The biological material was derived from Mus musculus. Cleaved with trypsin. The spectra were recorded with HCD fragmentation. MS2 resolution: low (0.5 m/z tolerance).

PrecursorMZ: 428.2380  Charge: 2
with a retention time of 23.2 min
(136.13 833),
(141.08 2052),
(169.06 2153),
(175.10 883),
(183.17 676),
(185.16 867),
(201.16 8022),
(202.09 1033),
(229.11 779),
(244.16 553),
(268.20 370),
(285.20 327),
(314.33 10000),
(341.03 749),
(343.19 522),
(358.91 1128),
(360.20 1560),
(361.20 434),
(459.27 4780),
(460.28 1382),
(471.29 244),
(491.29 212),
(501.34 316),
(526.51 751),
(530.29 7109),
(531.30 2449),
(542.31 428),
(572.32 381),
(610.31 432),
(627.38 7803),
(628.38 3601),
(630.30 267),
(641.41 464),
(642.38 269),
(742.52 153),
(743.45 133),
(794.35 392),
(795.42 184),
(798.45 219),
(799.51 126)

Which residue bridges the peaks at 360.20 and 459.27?
The spacing comes out at 99.07. That corresponds to valine (V), residue mass 99.07.

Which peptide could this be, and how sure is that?
DLPAVNAR (99%)

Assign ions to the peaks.
175.10 -> y1, 201.16 -> a2, 314.33 -> y6++, 343.19 -> y3-NH3, 360.20 -> y3, 361.20 -> y3 isotope, 459.27 -> y4, 460.28 -> y4 isotope, 530.29 -> y5, 531.30 -> y5 isotope, 627.38 -> y6, 628.38 -> y6 isotope

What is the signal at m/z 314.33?
The signal at m/z 314.33 corresponds to y6++, namely the last 6 residues (PAVNAR), charge 2+.

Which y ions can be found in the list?
y1, y3, y4, y5 and y6.

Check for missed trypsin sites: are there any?
It has none.

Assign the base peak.
The peak at m/z 314.33 is y6++: the last 6 residues (PAVNAR), charge 2+.